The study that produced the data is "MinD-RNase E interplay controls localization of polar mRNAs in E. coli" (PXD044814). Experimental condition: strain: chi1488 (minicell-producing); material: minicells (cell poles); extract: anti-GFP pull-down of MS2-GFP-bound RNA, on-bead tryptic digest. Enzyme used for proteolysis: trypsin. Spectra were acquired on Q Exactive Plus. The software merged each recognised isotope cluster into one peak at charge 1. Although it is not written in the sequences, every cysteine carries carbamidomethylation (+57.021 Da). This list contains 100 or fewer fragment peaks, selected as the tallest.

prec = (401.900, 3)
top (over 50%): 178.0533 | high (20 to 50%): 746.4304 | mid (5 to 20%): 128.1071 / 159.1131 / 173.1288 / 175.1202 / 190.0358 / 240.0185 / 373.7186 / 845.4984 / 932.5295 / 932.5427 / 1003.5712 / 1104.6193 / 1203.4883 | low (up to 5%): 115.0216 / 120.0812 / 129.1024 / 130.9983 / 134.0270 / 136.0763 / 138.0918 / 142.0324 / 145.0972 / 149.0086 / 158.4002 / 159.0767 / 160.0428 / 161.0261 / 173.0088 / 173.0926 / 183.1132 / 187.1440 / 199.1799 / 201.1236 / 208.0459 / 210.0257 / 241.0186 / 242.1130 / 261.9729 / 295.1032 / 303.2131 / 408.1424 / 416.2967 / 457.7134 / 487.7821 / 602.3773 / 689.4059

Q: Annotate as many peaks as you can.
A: 746.4304: y6, 1003.5712: y9, 932.5295: y8, 173.1288: a2, 845.4984: y7, 373.7186: y6^2, 1104.6193: y10, 175.1202: y1, 201.1236: b2, 689.4059: y5, 602.3773: y4, 183.1132: b2-18, 416.2967: y3, 303.2131: y2

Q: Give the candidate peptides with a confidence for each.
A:
#1 VTASVGSWIKR (prob. 0.99)

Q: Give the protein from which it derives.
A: Cell division protein FtsA (ftsA, P0ABH2), residues 401 to 411.

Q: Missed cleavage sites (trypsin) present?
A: 1, C-terminal to K10.